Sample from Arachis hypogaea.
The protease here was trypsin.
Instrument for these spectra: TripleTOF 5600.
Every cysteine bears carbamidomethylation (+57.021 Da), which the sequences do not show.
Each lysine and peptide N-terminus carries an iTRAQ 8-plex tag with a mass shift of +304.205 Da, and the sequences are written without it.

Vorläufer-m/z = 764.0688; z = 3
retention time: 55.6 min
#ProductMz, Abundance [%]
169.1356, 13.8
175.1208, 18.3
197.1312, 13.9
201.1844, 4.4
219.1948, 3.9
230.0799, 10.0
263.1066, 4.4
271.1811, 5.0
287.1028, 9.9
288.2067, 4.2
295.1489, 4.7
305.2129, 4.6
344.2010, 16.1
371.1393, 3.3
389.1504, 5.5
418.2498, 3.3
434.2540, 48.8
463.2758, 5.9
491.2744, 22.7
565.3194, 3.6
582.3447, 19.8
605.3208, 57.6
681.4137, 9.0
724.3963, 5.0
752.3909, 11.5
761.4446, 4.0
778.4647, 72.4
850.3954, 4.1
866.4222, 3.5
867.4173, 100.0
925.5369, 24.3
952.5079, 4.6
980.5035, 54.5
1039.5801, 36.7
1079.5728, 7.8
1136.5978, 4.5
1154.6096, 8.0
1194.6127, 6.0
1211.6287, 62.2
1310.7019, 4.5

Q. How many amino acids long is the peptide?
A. The peptide is 17 residues long.

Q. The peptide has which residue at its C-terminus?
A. It is arginine (R).

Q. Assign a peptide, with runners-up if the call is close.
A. EGNFDLVGN[Deamidated]NFPVFFIR 95%

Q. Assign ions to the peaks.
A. y1 at 175.1208 | y2 at 288.2067 | y4 at 582.3447 | y5 at 681.4137 | y6 at 778.4647 | y7 at 925.5369 | y7 2+ at 463.2758 | y8 at 1039.5801 | y9 at 1154.6096 | y10 at 1211.6287 | y11 at 1310.7019 | b1 at 434.2540 | b2 at 491.2744 | b3 at 605.3208 | b4 at 752.3909 | b5 at 867.4173 | b6 at 980.5035 | b7 at 1079.5728 | b8 at 1136.5978 | y2-NH3 at 271.1811 | y3-NH3 at 418.2498 | y4-NH3 at 565.3194 | y6-NH3 at 761.4446 | y10-NH3 at 1194.6127 | b5-NH3 at 850.3954 | a4 at 724.3963 | a6 at 952.5079 | int PV-CO at 169.1356 | int PV at 197.1312 | int N[Deamidated]N at 230.0799 | int FD at 263.1066 | int GN[Deamidated]N at 287.1028 | int FF at 295.1489 | int FPV at 344.2010 | whole tag at 305.2129

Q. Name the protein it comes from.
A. Catalase (Ahy_A08g037744, A0A445BRP0), residues 130 to 146.

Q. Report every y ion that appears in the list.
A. y1, y2, y4, y5, y6, y7, y8, y9, y10 and y11.